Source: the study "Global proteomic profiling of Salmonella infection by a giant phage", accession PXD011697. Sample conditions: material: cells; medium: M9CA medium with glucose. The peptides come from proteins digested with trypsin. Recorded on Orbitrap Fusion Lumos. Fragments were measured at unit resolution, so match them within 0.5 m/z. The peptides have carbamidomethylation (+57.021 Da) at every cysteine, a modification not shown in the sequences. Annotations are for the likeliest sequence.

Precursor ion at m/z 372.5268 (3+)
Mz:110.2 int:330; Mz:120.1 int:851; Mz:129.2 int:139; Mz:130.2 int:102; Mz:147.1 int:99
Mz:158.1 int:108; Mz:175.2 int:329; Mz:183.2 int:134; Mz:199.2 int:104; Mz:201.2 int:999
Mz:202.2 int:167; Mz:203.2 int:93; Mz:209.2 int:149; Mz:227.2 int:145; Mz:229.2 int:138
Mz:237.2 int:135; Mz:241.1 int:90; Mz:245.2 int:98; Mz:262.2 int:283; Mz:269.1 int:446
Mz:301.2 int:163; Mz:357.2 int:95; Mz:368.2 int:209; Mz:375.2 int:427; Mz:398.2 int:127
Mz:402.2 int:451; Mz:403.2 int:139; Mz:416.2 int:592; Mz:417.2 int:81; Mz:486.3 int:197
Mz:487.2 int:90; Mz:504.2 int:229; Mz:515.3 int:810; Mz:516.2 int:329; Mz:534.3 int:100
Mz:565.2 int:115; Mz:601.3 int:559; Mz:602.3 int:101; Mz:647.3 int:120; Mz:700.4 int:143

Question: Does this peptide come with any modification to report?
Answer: No reportable modification.

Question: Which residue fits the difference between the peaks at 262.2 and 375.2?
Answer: Observed 113.0, residue mass 113.1, matched to leucine or isoleucine (L/I).

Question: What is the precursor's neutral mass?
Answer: It comes to 1114.559 Da, via (m/z − 1.00728) × 3.

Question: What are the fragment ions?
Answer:
* 175.2 = y1
* 262.2 = y2
* 375.2 = y3
* 504.2 = y4
* 601.3 = y5
* 301.2 = y5++
* 700.4 = y6
* 416.2 = b3
* 515.3 = b4
* 158.1 = y1-NH3
* 486.3 = y4-H2O
* 398.2 = b3-H2O
* 110.2 = immonium H
* 120.1 = immonium F
* 417.2 = b3 isotope
* 516.2 = b4 isotope
* 602.3 = y5 isotope

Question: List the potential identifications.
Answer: FMHVPELSR
Confidence in the match: high
Lower-ranked matches: none in contention